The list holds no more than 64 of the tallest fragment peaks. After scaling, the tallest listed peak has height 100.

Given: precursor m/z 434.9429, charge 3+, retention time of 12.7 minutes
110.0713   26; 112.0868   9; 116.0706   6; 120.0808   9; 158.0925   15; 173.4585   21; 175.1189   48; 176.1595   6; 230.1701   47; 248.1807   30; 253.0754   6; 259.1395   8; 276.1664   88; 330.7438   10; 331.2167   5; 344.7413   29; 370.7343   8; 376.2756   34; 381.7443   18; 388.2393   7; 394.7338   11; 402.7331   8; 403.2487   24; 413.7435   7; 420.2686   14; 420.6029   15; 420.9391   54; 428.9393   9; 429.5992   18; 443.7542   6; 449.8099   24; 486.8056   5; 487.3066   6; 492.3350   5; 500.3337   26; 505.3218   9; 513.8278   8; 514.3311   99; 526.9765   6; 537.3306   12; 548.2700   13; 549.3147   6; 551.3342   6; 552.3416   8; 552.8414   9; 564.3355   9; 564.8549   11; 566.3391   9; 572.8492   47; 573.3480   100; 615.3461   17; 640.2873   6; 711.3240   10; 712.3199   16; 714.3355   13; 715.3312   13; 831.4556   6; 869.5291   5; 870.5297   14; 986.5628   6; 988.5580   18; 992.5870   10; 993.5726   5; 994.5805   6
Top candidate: (tmt)-TK(tmt)PLETR 0.99
Formula: C52[13C]8H105N13[15N]2O16; Precursor mass error: -0.3 ppm; Share of listed intensity explained: 37%; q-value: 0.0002; Organism: Homo sapiens; Measured neutral mass: 1301.807 Da; Order taken from the database: P3-L4
Annotation:
110.0713   26 = none; 112.0868   9 = imm(R-NH3); 116.0706   6 = none; 120.0808   9 = none; 158.0925   15 = y1-NH3; 173.4585   21 = none; 175.1189   48 = y1; 176.1595   6 = none; 230.1701   47 = cleaved tag; 248.1807   30 = none; 253.0754   6 = none; 259.1395   8 = y2-NH3; 276.1664   88 = y2; 330.7438   10 = none; 331.2167   5 = b1; 344.7413   29 = b2++; 370.7343   8 = none; 376.2756   34 = none; 381.7443   18 = none; 388.2393   7 = none; 394.7338   11 = none; 402.7331   8 = none; 403.2487   24 = none; 413.7435   7 = none; 420.2686   14 = none; 420.6029   15 = none; 420.9391   54 = none; 428.9393   9 = parent-H2O+++; 429.5992   18 = none; 443.7542   6 = none; 449.8099   24 = b4++; 486.8056   5 = y6++; 487.3066   6 = y6++ 13C; 492.3350   5 = none; 500.3337   26 = none; 505.3218   9 = b5-H2O++; 513.8278   8 = none; 514.3311   99 = b5++; 526.9765   6 = none; 537.3306   12 = none; 548.2700   13 = none; 549.3147   6 = none; 551.3342   6 = none; 552.3416   8 = none; 552.8414   9 = none; 564.3355   9 = none; 564.8549   11 = b6++; 566.3391   9 = none; 572.8492   47 = none; 573.3480   100 = none; 615.3461   17 = y5; 640.2873   6 = none; 711.3240   10 = none; 712.3199   16 = none; 714.3355   13 = none; 715.3312   13 = none; 831.4556   6 = none; 869.5291   5 = none; 870.5297   14 = none; 986.5628   6 = none; 988.5580   18 = none; 992.5870   10 = none; 993.5726   5 = none; 994.5805   6 = none

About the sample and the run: The sample was taken from Homo sapiens. The protease used was trypsin. Fragmentation: HCD; instrument: Orbitrap Fusion.